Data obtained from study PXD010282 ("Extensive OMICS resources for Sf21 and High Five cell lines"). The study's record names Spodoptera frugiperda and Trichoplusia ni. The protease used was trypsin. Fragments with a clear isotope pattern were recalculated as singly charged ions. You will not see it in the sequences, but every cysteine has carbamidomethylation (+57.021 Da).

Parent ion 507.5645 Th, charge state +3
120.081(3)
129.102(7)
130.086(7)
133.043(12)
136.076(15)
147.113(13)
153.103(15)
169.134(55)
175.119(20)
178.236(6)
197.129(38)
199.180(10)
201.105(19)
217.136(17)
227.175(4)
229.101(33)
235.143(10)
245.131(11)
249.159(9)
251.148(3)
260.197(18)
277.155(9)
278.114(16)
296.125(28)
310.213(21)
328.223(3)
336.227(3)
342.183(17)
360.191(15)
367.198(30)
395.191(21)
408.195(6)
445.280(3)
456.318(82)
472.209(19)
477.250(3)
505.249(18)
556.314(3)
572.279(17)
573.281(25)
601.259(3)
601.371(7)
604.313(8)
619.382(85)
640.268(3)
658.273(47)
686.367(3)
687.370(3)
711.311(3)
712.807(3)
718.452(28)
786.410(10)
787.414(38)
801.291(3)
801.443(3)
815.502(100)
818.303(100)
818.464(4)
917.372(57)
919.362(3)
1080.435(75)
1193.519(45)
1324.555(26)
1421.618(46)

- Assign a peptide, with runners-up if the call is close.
  1. VPMIYVCGECHR (very strong)

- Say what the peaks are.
  175.119: y(1), 472.209: y(3), 658.273: y(5), 818.303: y(6), 917.372: y(7), 1080.435: y(8), 1193.519: y(9), 1324.555: y(10), 1421.618: y(11), 711.311: y(11)^2+, 197.129: b(2), 604.313: b(5), 640.268: y(5)-H2O, 169.134: a(2), 201.105: internal PM-CO, 217.136: internal MI-CO, 229.101: internal PM, 245.131: internal MI, 249.159: internal IY-CO, 277.155: internal IY, 342.183: internal PMI, 408.195: internal MIY, 505.249: internal PMIY, 133.043: imm C(cam), 136.076: imm Y

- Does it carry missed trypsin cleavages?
  Missed sites: 0.